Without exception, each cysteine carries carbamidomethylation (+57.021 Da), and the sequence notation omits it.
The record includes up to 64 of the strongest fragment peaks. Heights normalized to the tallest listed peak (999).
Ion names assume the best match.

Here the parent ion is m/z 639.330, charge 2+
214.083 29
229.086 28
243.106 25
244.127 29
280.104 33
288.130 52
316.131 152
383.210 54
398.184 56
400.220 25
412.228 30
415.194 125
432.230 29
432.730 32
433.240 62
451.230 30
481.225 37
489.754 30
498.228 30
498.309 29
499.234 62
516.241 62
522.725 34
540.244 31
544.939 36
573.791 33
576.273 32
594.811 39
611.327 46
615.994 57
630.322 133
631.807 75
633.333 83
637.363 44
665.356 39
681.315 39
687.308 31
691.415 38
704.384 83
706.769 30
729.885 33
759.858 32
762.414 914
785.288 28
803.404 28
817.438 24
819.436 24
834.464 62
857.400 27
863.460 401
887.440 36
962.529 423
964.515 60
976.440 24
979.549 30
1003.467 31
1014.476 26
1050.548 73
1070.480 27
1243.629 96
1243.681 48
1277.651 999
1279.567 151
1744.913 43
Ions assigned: 451.230 (y3 +EFR), 665.356 (y4 +K[hydroxyisobutyryl]), 762.414 (y5 +P), 863.460 (y6 +T), 432.230 (y6 2+), 962.529 (y7 +V), 316.131 (b2 +EW), 415.194 (b3 +V), 516.241 (b4 +T), 498.228 (b4-H2O), 288.130 (a2), 630.322 (precursor-H2O 2+), 1277.651 (precursor)
Top hit: EWVTPK[hydroxyisobutyryl]EFR (prob. 90%)
Mods: hydroxyisobutyrylation on K6 | Chemical formula: C60H88N14O17 | Calculated mass: 1276.6452 Da | Explained intensity: 61% | Backbone bonds with an ion: 5 of 8 | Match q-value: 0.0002 | Source protein: Poly [ADP-ribose] polymerase 1 (Parp1, P11103) | Location: 332-340 | Organism: Mus musculus | Neutral mass: 1276.645 Da | Order taken from the database: E1-W2, E7-R9

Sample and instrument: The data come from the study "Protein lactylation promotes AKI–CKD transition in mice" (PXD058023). The biological source of the sample is Mus musculus. The sample: material: kidney. Digestion: trypsin. Instrument used: timsTOF Pro. Fragment m/z values are singly charged equivalents where a charge could be assigned, and as recorded otherwise.